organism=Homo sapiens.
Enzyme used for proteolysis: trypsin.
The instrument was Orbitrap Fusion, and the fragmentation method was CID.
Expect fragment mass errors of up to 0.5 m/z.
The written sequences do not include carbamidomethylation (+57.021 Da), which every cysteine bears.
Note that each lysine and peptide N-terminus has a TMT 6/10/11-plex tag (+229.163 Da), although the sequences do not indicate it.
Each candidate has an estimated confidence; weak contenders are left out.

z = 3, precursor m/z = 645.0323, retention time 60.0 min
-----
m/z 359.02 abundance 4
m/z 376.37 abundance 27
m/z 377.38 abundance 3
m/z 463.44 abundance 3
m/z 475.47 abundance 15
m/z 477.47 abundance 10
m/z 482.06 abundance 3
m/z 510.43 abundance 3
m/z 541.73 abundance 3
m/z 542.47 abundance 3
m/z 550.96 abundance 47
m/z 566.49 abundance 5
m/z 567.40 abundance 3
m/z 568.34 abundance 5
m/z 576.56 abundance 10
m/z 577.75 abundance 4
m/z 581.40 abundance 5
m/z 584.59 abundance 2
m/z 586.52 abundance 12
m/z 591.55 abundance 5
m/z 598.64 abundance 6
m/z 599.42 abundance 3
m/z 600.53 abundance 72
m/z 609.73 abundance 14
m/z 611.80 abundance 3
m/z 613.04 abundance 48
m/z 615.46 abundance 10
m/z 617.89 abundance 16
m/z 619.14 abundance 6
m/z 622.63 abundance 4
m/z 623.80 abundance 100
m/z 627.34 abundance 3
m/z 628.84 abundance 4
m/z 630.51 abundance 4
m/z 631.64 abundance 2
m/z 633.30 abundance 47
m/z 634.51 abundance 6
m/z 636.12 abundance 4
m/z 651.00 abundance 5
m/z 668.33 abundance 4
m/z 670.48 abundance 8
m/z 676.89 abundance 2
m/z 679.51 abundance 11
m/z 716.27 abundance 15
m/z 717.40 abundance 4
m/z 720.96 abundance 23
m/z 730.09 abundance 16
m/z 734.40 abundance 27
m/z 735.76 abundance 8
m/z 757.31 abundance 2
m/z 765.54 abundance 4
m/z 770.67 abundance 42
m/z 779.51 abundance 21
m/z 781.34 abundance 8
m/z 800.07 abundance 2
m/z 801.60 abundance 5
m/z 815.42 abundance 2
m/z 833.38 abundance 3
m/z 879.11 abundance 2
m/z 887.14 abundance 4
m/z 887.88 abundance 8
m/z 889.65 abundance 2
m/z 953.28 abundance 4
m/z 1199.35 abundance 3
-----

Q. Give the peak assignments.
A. [(376.37, "y1 +K"), (475.47, "y2 +V"), (576.56, "y3 +T"), (734.40, "y5 +TG"), (676.89, "y11^2"), (581.40, "b3 +HTL"), (477.47, "b7^2"), (550.96, "b8^2 +M[Oxidation]"), (600.53, "b9^2 +V"), (651.00, "b10^2 +T"), (679.51, "b11^2 +G"), (730.09, "b12^2 +T"), (779.51, "b13^2 +V"), (615.46, "y4-H2O"), (720.96, "b12-H2O^2"), (770.67, "b13-H2O^2"), (633.30, "y4 or y10^2"), (377.38, "y1 isotope"), (577.75, "y3 isotope")]

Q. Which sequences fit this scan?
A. HTLSIGDM[Oxidation]VTGTVK, almost certain

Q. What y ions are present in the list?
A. y1, y2, y3, y5 and y11.

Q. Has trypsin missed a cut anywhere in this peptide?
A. There are none.